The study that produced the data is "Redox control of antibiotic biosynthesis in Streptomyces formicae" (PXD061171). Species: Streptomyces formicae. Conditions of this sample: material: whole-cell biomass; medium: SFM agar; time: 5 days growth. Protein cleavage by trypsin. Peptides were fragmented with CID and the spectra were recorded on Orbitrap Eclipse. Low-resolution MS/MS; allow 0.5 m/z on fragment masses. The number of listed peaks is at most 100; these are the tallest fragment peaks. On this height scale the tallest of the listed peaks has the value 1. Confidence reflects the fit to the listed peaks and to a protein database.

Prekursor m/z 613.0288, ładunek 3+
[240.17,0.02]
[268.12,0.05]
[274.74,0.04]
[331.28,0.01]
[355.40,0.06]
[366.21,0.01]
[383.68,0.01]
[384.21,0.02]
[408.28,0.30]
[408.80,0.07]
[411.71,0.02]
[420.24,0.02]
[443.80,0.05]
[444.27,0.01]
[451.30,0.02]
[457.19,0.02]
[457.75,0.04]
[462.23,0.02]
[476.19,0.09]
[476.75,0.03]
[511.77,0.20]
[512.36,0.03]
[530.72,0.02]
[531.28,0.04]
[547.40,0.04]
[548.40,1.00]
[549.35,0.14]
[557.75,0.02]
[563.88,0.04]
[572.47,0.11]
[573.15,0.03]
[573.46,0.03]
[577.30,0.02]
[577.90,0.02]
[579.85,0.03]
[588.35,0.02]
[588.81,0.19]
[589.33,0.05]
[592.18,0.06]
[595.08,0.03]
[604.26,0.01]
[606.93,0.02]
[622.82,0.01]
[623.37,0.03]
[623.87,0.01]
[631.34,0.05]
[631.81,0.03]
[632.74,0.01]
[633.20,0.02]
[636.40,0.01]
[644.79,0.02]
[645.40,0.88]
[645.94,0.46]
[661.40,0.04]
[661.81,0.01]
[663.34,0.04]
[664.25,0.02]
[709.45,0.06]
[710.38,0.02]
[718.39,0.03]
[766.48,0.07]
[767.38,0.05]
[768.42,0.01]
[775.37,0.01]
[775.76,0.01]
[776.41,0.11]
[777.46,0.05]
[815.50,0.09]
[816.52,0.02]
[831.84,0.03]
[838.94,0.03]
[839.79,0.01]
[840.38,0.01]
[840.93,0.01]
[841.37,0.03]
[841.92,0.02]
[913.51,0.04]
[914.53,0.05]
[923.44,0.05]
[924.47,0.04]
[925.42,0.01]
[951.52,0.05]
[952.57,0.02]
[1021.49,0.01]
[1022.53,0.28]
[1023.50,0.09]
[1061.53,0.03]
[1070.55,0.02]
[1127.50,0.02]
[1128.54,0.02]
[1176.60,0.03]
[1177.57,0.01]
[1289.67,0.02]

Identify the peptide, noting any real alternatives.
[TMTpro]-AEGFLEAPGLPK[TMTpro] (0.99)

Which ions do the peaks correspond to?
274.74  y2++
408.28  y5++
443.80  y6++
451.30  y1+
476.19  b6++
511.77  b7++
548.40  y2+
549.35  y2+ isotope
579.85  b9-H2O++
588.81  b9++
645.40  b10++
661.40  y3+
709.45  b4+
710.38  b4+ isotope
718.39  y4+
815.50  y5+
816.52  y5+ isotope
951.52  b6+
952.57  b6+ isotope
1022.53  b7+
1023.50  b7+ isotope
1176.60  b9+
1177.57  b9+ isotope
1289.67  b10+